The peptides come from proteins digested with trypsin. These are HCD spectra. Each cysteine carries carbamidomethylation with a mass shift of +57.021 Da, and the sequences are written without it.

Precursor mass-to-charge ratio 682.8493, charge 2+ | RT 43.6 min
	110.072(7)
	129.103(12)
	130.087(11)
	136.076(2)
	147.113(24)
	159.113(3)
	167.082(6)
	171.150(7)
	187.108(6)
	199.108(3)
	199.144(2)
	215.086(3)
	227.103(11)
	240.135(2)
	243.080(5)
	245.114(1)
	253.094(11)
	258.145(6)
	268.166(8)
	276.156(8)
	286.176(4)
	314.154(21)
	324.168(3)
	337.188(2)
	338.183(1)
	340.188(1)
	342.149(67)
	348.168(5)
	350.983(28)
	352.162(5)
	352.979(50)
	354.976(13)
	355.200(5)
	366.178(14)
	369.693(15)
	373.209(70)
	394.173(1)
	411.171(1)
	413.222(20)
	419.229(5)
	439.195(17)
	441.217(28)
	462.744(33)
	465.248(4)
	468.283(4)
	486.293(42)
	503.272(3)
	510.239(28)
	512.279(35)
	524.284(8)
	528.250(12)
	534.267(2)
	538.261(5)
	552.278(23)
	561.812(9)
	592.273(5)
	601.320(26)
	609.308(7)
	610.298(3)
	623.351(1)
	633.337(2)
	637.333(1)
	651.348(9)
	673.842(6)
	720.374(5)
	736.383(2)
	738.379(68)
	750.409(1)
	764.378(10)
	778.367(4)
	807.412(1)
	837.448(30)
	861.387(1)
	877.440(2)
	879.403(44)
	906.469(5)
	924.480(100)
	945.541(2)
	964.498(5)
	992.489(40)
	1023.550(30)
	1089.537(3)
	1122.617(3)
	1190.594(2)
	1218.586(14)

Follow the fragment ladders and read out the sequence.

With a charge of 2+, the precursor at m/z 682.8493 amounts to 1363.684 Da as a neutral molecule.

Reading from the C-terminal end, the y series starts at water plus a proton (19.018):
y1 147.113: +128.095 = K
y2 276.156: +129.043 = E
y3 373.209: +97.053 = P
y4 486.293: +113.084 = L/I
y5 601.320: +115.027 = D
y6 738.379: +137.059 = H
y7 837.448: +99.069 = V
y8 924.480: +87.032 = S
y9 1023.550: +99.070 = V
y10 1122.617: +99.067 = V
Taking the last y ion from MH+ leaves 242.07 = a gap, left open

b ladder (N-terminus first), start = proton (1.007):
b? 243.080: +242.073 = a gap, left open
b? 342.149: +99.069 = V
b? 441.217: +99.068 = V
b? 528.250: +87.033 = S
b? 764.378: +236.128 = a gap that fits H + V (order open)
b? 879.403: +115.025 = D
b? 992.489: +113.086 = L/I
b? 1089.537: +97.048 = P
b? 1218.586: +129.049 = E
Beyond the last b ion, up to the whole peptide (MH+, less water): 128.09 = K

These steps get as far as [gap 242.073]VVSVHDLPEK, leaving the gaps open. Any L could be I.

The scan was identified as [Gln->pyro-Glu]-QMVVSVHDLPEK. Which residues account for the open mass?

[Gln->pyro-Glu]-QM accounts for the 242.073 gap (calc. 242.073).
Total: 1363.681 Da calculated, 1363.684 Da from the precursor.

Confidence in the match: confident, 99%
Peaks accounted for:
924.48 y8
373.21 y3
738.38 y6
342.15 b3
879.40 b8
486.29 y4
992.49 b9
512.28 y9^2
462.74 y8^2
837.45 y7
1023.55 y9
441.22 b4
510.24 b5-H2O
601.32 y5
147.11 y1
314.15 a3
413.22 a4
439.20 SVHD internal
369.69 y6^2
1218.59 b11
366.18 HDL internal
528.25 b5
129.10 y1-H2O
130.09 y1-NH3
227.10 PE internal
253.09 HD internal
764.38 b7
561.81 y10^2
276.16 y2
268.17 VVS-H2O internal
609.31 b6-H2O
171.15 VV-CO internal
110.07 H immonium
258.15 y2-H2O
673.84 precursor-H2O^2
187.11 VS internal
419.23 y7^2
720.37 y6-H2O
906.47 y8-H2O
355.20 y3-H2O
352.16 VHD internal
964.50 a9
243.08 b2
468.28 y4-H2O
465.25 VHDL internal
286.18 VVS internal
610.30 b6-NH3
1122.62 y10
199.11 PE-CO internal
1089.54 b10
159.11 VS-CO internal
215.09 a2
324.17 SVH internal
503.27 y9-H2O^2
736.38 a7
199.14 VV internal
1190.59 a11
340.19 LPE internal
861.39 b8-H2O